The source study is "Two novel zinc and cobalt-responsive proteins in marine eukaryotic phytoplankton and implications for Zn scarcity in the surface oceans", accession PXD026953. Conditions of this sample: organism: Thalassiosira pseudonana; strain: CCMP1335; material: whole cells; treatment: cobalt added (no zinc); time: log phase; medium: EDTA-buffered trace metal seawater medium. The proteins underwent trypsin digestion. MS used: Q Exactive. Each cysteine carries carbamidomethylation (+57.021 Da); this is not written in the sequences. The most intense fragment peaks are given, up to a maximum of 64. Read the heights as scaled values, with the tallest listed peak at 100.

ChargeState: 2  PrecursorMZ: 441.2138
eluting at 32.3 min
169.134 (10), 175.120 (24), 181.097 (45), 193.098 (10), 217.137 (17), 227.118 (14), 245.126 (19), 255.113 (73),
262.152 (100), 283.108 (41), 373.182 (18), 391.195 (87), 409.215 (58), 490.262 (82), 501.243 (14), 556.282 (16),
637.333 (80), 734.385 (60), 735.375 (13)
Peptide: M[Oxidation]PFVESR
Match confidence: 99%
Modifications: oxidation on M1; Calculated monoisotopic mass: 880.4113 Da; Share of listed intensity explained: 75%; Bond coverage: 6 of 6; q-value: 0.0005; Precursor neutral mass: 880.413 Da; Stretches of unproven order: none
Annotation:
169.134 (10) ?, 175.120 (24) y1, 181.097 (45) b2-CH4SO, 193.098 (10) ?, 217.137 (17) ?, 227.118 (14) ?, 245.126 (19) y2-NH3, 255.113 (73) ?,
262.152 (100) y2, 283.108 (41) ?, 373.182 (18) y3-H2O, 391.195 (87) y3, 409.215 (58) prec-CH4SO^2, 490.262 (82) y4, 501.243 (14) ?, 556.282 (16) b5-CH4SO,
637.333 (80) y5, 734.385 (60) y6, 735.375 (13) ?